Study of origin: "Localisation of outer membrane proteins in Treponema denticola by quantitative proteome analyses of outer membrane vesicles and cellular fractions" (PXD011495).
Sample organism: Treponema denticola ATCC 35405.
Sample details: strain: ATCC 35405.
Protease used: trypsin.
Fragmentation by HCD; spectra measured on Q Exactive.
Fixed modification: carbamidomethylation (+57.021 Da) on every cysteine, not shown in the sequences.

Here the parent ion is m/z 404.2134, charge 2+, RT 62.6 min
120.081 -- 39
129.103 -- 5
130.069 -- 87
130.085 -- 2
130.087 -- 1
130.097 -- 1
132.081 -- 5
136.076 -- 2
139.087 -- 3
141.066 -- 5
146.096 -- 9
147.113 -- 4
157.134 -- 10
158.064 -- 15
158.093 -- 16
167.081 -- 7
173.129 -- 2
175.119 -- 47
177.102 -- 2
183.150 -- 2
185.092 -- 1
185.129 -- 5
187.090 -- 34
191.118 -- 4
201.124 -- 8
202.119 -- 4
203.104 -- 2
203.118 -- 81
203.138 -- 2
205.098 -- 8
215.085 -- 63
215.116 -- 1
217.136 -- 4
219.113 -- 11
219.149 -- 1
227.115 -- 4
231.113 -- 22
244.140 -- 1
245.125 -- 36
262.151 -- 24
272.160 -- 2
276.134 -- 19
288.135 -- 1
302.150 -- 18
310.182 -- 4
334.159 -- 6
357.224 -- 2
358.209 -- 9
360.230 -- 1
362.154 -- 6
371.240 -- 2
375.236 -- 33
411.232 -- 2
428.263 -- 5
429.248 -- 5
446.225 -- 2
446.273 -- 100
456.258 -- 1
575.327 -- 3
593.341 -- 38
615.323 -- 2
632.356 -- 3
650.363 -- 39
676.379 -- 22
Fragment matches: y1 at 175.119 | y2 at 262.151 | y3 at 375.236 | y4 at 446.273 | y5 at 593.341 | y6 at 650.363 | b1 at 158.064 | b2 at 215.085 | b3 at 362.154 | y1-17 at 158.093 | y2-18 at 244.140 | y2-17 at 245.125 | y3-18 at 357.224 | y3-17 at 358.209 | y4-18 at 428.263 | y4-17 at 429.248 | y5-18 at 575.327 | y6-18 at 632.356 | a1 at 130.069 | a2 at 187.090 | a3 at 334.159 | internal AI-28 at 157.134 | internal IS-28 at 173.129 | internal GF-28 at 177.102 | internal AI at 185.129 | internal FA-28 at 191.118 | internal IS at 201.124 | internal GF at 205.098 | internal FA at 219.113 | internal AIS at 272.160 | internal GFA at 276.134 | F immonium at 120.081
Ranked matches:
  (+26)-MGFAISR (90%)
Calculated monoisotopic mass: 806.4109 Da | Mass error: +1.7 ppm | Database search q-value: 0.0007 | Precursor neutral mass: 806.412 Da